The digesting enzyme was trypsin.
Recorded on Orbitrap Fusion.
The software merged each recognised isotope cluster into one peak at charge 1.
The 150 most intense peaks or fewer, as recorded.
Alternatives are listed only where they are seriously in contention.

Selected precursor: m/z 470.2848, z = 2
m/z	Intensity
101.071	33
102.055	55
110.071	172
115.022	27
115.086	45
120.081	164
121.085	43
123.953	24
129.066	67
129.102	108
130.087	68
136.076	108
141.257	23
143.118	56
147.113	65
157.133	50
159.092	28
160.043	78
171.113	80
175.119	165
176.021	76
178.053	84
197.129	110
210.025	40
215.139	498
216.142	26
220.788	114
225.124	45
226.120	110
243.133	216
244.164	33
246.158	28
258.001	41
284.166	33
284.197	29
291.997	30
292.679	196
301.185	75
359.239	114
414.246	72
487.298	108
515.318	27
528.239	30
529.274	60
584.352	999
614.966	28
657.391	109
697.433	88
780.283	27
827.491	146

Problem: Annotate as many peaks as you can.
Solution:
175.119 → y1
246.158 → y2
359.239 → y3
487.298 → y4
584.352 → y5
292.679 → y5++
697.433 → y6
243.133 → b2
284.166 → y5-NH3++
225.124 → b2-H2O
102.055 → a1
215.139 → a2
226.120 → internal-PQ
101.071 → immonium Q
216.142 → a2 M+1

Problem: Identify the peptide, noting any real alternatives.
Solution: EILPQIAR [0.99]

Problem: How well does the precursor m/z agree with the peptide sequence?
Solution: Theoretical m/z 470.2847; mass error +0.1 ppm.